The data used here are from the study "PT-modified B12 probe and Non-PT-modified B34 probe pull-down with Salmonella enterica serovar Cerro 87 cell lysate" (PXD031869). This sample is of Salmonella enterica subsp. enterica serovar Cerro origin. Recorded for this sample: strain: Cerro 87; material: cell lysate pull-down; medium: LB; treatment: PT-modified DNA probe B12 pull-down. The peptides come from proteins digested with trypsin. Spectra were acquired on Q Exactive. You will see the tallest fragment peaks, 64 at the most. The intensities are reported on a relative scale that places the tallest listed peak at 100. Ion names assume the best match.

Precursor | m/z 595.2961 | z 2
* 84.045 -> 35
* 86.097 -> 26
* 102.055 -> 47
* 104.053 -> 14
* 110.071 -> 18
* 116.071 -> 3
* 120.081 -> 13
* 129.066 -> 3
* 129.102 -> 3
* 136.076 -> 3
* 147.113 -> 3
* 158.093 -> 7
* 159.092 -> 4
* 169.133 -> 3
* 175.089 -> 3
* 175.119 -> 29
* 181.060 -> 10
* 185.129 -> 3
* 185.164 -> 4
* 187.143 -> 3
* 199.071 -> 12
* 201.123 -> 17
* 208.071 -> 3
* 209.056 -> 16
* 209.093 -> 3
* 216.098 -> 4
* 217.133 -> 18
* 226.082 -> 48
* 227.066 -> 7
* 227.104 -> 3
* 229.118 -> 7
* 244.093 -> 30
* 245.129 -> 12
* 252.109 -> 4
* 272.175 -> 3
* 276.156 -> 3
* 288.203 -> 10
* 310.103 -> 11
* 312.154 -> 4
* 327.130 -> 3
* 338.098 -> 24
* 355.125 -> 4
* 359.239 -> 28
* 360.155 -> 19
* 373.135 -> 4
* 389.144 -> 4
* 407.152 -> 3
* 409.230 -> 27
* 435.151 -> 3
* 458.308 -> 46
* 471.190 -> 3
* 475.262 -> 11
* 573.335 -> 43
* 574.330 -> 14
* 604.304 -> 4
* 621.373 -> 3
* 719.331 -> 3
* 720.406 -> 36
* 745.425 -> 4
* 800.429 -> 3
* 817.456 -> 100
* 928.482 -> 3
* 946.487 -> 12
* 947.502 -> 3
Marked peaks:
| m/z | ion |
|---|---|
| 175.12 | y1 +R |
| 288.20 | y2 +L |
| 359.24 | y3 +A |
| 458.31 | y4 +V |
| 573.34 | y5 +D |
| 720.41 | y6 +F |
| 817.46 | y7 +P |
| 409.23 | y7++ |
| 244.09 | b2 +EN |
| 373.14 | b3 +E |
| 158.09 | y1-NH3 |
| 800.43 | y7-NH3 |
| 928.48 | y8-H2O |
| 226.08 | b2-H2O |
| 227.07 | b2-NH3 |
| 355.13 | b3-H2O |
| 102.06 | a1 |
| 216.10 | a2 |
| 185.13 | int AL |
| 209.09 | int EP-H2O |
| 217.13 | int PF-CO |
| 227.10 | int EP |
| 245.13 | int PF |
| 360.16 | int PFD |
| 84.05 | imm. E-H2O |
| 86.10 | imm. L/I |
| 120.08 | imm. F |
Potential peptides:
1) ENEPFDVALR	0.99
Modified residues: none
Chemical formula: C52H80N14O18
Theoretical neutral mass: 1188.5775 Da
Mass error: +0.1 ppm
Matched intensity: 71%
From protein: Small ribosomal subunit protein bS21 (rpsU, P68684)
Protein positions: 8-17
Observed mass: 1188.578 Da
Order not shown by the fragments: E1-N2